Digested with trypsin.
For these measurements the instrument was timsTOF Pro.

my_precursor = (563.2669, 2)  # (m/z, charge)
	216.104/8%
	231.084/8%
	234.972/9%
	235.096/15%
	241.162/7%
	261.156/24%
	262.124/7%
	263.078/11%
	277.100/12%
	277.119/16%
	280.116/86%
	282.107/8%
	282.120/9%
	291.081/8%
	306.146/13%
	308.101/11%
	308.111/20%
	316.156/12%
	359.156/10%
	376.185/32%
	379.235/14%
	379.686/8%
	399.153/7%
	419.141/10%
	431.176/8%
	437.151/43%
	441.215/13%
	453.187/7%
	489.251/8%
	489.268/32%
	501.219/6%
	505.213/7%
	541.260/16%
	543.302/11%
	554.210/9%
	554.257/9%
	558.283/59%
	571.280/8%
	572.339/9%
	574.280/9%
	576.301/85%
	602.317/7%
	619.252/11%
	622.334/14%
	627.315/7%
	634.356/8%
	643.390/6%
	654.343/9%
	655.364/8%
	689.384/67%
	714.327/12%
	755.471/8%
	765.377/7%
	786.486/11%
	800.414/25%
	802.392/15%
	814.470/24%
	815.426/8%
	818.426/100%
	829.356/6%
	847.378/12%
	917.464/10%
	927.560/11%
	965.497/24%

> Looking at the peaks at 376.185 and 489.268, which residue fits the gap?
The gap amounts to 113.083; the matching residue is leucine or isoleucine (L/I) at residue mass 113.084.

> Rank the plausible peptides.
C(+57.02)FELSLDNK
Assignment confidence: 0.99
Close rivals: none

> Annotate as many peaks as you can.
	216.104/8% ?
	231.084/8% ?
	234.972/9% ?
	235.096/15% ?
	241.162/7% ?
	261.156/24% y2
	262.124/7% ?
	263.078/11% ?
	277.100/12% ?
	277.119/16% internal FE
	280.116/86% a2
	282.107/8% ?
	282.120/9% ?
	291.081/8% ?
	306.146/13% ?
	308.101/11% ?
	308.111/20% b2
	316.156/12% ?
	359.156/10% y3-NH3
	376.185/32% y3
	379.235/14% ?
	379.686/8% ?
	399.153/7% ?
	419.141/10% b3-H2O
	431.176/8% ?
	437.151/43% b3
	441.215/13% ?
	453.187/7% ?
	489.251/8% ?
	489.268/32% y4
	501.219/6% ?
	505.213/7% ?
	541.260/16% ?
	543.302/11% ?
	554.210/9% ?
	554.257/9% precursor-H2O 2+
	558.283/59% ?
	571.280/8% ?
	572.339/9% ?
	574.280/9% ?
	576.301/85% y5
	602.317/7% ?
	619.252/11% b5-H2O
	622.334/14% ?
	627.315/7% ?
	634.356/8% ?
	643.390/6% ?
	654.343/9% ?
	655.364/8% ?
	689.384/67% y6
	714.327/12% ?
	755.471/8% ?
	765.377/7% ?
	786.486/11% ?
	800.414/25% y7-H2O
	802.392/15% ?
	814.470/24% ?
	815.426/8% ?
	818.426/100% y7
	829.356/6% ?
	847.378/12% ?
	917.464/10% ?
	927.560/11% ?
	965.497/24% y8

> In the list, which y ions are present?
y2, y3, y4, y5, y6, y7 and y8.